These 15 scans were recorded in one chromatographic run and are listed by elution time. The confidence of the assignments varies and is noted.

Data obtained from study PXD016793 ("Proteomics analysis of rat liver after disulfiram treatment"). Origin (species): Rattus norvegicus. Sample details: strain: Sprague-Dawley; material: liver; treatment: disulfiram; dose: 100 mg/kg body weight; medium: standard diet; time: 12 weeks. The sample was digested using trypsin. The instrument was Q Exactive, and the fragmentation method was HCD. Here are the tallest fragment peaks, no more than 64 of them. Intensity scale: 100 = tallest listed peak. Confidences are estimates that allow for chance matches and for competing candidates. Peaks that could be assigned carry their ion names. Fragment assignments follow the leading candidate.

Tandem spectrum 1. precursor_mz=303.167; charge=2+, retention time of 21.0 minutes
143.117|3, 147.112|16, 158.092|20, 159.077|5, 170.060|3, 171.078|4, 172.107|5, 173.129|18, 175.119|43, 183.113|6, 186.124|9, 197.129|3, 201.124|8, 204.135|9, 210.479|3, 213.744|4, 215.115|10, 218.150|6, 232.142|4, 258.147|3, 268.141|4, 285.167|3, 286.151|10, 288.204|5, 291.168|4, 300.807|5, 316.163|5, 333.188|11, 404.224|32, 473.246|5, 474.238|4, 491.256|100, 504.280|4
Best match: no reliable match

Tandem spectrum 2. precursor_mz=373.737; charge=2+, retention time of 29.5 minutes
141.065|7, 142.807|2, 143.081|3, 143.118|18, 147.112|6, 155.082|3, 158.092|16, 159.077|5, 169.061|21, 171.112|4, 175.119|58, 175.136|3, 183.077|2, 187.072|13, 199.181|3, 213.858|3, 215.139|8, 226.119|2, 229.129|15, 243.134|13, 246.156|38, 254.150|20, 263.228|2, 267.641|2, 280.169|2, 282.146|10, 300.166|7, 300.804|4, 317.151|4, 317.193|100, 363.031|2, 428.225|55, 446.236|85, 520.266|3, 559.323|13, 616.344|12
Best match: none found

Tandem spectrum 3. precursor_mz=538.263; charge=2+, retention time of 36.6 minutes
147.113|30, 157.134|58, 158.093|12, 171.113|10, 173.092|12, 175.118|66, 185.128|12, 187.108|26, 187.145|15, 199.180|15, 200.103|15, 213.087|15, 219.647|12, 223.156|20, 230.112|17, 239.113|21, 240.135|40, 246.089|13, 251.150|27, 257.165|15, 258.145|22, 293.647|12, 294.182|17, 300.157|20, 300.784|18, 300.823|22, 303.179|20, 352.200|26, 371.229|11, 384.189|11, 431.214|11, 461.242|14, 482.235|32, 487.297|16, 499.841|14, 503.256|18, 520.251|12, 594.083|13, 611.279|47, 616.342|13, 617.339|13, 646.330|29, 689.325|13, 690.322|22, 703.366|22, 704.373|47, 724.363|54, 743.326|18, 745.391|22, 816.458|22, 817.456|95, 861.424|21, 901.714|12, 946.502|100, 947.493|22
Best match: unidentified

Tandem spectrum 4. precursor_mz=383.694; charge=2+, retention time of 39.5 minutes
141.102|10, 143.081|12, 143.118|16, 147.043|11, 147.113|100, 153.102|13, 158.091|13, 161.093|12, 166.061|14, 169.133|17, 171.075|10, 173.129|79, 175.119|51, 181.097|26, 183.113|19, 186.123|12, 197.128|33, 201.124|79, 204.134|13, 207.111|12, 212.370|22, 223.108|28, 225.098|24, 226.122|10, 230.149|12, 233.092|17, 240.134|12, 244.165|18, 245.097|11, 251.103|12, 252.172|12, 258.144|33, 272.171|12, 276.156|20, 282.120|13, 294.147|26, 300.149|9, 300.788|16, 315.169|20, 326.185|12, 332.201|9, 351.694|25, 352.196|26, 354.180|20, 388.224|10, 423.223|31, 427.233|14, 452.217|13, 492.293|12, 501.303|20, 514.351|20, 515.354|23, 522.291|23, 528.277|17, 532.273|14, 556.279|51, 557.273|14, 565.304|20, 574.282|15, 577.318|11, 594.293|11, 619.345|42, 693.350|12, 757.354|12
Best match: unassigned

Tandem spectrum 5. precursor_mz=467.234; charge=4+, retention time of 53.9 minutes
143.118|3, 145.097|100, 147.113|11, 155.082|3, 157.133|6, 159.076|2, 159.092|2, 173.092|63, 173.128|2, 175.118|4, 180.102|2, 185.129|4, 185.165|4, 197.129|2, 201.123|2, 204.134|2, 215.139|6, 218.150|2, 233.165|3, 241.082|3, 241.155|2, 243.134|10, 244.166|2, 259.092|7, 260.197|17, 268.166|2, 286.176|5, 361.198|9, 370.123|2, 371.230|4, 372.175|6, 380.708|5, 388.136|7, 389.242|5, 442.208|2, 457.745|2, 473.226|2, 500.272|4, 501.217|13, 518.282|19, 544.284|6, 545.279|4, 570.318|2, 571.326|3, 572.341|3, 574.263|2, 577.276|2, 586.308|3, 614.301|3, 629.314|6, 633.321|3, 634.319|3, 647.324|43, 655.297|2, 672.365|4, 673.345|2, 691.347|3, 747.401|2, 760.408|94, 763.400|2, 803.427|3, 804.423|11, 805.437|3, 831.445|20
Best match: not identified

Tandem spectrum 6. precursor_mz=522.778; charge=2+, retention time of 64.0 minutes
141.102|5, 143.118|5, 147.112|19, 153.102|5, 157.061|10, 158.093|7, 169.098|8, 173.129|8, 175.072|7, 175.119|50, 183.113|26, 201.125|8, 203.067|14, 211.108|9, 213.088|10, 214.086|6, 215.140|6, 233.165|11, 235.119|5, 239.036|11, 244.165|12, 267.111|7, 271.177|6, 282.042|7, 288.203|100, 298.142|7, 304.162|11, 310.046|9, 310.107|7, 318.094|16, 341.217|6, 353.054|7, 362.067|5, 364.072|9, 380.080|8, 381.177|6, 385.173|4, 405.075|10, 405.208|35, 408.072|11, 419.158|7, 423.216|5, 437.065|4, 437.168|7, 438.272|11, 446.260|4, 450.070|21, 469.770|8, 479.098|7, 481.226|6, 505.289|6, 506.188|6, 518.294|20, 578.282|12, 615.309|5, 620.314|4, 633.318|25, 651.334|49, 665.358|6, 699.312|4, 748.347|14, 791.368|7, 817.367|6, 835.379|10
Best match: unknown

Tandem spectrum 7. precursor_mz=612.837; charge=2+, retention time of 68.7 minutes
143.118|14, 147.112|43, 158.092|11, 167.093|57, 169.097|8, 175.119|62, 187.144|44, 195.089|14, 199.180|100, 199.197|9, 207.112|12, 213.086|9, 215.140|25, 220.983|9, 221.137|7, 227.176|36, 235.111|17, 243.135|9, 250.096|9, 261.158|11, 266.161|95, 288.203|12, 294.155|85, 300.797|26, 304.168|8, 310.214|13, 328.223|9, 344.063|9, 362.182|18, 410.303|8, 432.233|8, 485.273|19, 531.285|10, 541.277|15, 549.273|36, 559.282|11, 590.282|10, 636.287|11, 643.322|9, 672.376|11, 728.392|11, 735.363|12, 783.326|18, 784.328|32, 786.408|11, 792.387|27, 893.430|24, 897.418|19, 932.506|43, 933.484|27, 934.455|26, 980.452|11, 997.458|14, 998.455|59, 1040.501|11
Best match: unassigned

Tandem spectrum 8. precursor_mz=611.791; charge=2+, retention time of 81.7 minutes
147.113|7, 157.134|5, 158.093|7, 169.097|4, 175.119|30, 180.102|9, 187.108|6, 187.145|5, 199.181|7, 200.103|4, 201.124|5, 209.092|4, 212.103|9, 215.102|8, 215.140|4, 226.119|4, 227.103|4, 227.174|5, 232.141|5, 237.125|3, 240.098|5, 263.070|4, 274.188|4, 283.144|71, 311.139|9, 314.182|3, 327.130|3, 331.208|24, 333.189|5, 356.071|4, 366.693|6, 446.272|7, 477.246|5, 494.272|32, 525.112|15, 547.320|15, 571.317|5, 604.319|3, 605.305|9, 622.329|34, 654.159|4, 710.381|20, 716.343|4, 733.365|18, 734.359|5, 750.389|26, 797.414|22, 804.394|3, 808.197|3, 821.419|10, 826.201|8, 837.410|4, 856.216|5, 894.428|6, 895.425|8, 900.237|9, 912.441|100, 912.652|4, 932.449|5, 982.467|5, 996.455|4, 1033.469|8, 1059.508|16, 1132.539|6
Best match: none found

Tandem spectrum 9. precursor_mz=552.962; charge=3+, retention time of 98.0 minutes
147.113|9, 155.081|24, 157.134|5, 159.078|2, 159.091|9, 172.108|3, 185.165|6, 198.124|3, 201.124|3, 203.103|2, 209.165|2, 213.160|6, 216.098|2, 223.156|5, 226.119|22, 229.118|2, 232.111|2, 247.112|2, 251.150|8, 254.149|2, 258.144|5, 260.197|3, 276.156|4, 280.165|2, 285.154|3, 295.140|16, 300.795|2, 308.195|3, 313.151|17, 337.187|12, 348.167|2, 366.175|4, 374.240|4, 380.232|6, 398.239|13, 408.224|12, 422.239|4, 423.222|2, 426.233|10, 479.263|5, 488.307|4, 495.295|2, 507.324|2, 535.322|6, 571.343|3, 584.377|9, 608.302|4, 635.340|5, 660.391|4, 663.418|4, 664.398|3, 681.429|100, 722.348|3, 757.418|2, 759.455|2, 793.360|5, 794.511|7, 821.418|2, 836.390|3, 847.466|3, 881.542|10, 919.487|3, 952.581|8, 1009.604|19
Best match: no peptide assigned
Seems to contain ions of: HLDLENNWM[Oxidation]LVEK, charge 3, m/z 552.94; its peaks: y1 147.113, b2 251.150, y2 276.156, b3 366.175, b4 479.263, y4 488.307, b5 608.302, y5 635.340, b6 722.348, y6 821.418, b7 836.390

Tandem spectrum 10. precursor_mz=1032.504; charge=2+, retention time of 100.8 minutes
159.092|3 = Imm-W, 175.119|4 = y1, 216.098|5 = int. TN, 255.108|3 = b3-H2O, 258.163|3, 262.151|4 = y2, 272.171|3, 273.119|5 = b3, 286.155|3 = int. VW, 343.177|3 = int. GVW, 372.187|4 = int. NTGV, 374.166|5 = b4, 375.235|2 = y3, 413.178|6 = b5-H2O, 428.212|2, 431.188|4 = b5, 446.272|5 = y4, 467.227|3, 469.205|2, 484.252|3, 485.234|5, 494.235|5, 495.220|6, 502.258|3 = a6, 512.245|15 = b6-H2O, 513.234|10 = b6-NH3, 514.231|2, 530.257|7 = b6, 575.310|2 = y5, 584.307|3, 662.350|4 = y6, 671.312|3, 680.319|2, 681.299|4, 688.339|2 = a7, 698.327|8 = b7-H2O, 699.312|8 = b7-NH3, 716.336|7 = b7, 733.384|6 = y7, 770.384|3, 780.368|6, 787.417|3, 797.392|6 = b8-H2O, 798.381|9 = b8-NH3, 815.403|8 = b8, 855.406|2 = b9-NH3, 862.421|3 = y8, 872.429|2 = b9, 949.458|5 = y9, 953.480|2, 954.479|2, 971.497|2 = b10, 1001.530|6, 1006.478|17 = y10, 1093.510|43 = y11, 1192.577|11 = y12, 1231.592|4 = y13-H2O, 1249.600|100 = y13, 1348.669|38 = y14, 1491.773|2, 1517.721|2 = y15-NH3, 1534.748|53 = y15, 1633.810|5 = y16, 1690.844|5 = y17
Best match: GTNTGVWVGVSGSEASEALSR - 99%
Share of listed intensity explained: 87%
Bond coverage: 18 of 20
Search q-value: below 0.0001
Order not shown by the fragments: G1-N3

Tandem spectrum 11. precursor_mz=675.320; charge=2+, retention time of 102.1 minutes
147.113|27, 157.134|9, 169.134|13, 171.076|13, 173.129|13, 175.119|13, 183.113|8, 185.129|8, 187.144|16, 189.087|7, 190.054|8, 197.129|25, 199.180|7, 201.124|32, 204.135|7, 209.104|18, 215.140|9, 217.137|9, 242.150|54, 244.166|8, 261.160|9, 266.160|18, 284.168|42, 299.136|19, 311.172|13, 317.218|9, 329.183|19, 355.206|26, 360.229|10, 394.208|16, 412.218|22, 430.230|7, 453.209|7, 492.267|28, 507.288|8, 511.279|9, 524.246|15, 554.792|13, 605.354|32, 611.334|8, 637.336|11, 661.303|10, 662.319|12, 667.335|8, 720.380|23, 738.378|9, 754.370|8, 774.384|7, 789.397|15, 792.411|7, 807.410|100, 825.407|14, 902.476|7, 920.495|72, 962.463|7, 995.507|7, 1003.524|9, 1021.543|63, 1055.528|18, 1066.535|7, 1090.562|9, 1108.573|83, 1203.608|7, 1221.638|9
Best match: not identified

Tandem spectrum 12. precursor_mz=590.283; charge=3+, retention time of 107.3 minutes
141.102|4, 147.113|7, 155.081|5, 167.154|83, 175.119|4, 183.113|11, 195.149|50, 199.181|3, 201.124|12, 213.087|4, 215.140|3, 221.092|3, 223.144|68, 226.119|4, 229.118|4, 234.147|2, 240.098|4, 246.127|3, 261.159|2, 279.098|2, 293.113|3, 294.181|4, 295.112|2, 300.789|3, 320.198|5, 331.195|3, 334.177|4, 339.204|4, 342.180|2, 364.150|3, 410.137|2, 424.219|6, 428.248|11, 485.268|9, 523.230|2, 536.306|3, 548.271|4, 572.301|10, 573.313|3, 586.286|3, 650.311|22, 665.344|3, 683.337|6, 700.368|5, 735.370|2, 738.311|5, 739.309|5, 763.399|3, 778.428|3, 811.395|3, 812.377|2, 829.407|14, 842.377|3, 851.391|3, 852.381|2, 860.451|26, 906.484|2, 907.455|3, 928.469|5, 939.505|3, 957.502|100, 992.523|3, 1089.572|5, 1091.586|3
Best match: none found

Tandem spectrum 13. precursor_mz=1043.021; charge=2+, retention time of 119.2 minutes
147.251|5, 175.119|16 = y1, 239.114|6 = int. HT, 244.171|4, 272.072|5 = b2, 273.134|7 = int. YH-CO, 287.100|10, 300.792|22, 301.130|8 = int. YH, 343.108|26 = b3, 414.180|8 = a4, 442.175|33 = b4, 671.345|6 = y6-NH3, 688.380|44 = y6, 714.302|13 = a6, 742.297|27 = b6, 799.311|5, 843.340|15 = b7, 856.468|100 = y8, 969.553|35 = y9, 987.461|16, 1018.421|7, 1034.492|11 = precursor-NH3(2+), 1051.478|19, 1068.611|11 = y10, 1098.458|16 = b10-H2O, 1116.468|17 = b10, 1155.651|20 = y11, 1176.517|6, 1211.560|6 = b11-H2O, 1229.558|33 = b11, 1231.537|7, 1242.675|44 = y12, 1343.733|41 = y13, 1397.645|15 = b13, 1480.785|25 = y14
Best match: [Gln->pyro-Glu]-QC[Carbamidomethyl]AVYHTSSVLPAPPFTAR - 90%
Share of listed intensity explained: 85%
Bond coverage: 12 of 18
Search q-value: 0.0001
Order not shown by the fragments: Q1-C2, P12-A13, P14-A18

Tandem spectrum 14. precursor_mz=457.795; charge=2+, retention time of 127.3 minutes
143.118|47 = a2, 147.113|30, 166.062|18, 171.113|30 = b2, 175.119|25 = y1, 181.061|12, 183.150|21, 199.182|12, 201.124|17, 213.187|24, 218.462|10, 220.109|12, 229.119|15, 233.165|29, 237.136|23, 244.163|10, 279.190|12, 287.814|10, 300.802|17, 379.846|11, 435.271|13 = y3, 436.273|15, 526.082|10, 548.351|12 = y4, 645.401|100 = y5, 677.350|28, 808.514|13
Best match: GLVPILFR - 85%
Share of listed intensity explained: 39%
Bond coverage: 5 of 7
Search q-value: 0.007
Order not shown by the fragments: G1-L2, L6-F7

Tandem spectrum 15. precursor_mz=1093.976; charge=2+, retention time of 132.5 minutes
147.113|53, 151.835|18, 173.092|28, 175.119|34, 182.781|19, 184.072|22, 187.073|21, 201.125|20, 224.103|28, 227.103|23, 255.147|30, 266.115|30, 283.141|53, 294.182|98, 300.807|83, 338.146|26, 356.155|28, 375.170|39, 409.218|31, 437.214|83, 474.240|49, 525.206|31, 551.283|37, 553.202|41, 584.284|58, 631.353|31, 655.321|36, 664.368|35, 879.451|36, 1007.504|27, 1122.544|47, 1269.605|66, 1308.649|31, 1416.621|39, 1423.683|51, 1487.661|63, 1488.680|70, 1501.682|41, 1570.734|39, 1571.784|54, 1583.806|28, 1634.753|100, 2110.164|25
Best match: unidentified